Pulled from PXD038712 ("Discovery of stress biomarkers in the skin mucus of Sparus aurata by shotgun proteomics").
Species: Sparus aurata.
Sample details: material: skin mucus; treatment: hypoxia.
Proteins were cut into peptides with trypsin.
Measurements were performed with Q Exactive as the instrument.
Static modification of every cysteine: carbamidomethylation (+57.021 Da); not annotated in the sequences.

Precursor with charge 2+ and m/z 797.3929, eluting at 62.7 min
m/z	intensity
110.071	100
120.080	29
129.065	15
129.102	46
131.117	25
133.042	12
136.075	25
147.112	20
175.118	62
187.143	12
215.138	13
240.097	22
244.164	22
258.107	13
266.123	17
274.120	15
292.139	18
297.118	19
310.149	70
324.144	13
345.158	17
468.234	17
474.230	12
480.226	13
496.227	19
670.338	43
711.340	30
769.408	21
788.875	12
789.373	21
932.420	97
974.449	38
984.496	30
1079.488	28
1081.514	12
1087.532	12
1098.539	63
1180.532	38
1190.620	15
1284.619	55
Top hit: ATHWNSQVGGPFHR (strong, 90%)
Modifications: none
Monoisotopic mass: 1592.7597 Da
Error: +7.3 ppm
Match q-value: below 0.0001
Precursor neutral mass: 1592.771 Da
Interpreted peaks:
* 110.07 = H immonium
* 120.08 = F immonium
* 175.12 = y(1)
* 292.14 = b(3)-H2O
* 310.15 = b(3)
* 324.14 = internal HW
* 468.23 = a(4)
* 496.23 = b(4)
* 670.34 = y(6)
* 711.34 = y(12)++
* 769.41 = y(7)
* 788.88 = precursor-NH3++
* 789.37 = precursor-NH3++ M+1
* 984.50 = y(9)
* 1081.51 = y(10)-NH3
* 1098.54 = y(10)
* 1284.62 = y(11)